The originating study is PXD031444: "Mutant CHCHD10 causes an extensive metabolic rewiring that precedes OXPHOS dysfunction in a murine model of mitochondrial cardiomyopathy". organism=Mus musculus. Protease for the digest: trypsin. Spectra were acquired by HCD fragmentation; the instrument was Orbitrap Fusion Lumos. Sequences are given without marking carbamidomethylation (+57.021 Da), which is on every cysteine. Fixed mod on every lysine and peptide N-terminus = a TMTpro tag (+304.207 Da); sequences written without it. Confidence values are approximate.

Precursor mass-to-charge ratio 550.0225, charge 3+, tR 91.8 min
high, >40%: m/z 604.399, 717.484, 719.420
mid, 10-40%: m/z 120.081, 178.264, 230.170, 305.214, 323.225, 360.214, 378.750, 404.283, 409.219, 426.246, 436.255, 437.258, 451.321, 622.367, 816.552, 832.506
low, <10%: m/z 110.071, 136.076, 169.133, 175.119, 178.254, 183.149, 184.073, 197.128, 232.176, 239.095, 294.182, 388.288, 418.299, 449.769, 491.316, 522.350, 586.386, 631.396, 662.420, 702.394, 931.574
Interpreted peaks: y1 175.119 | y4 426.246 | y6 622.367 | y7 719.420 | y7 2+ 360.214 | y8 832.506 | y9 931.574 | b1 404.283 | b2 491.316 | b3 604.399 | b4 717.484 | b5 816.552 | y4-NH3 409.219 | y7-NH3 702.394 | b3-H2O 586.386 | PV-CO internal 169.133 | PV internal 197.128 | PPV internal 294.182 | tag ion 305.214
Suggested sequence: VSLLVLPPVPGPR
Confidence in the match: almost certain, 99%
PTMs: only the fixed ones | Mass error: +2.9 ppm | Bonds covered: 9 of 12 | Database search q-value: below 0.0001 | Protein match: Trem-like transcript 1 protein (Treml1, Q8K558) | Residues: 119-131 | Protein's organism: Mus musculus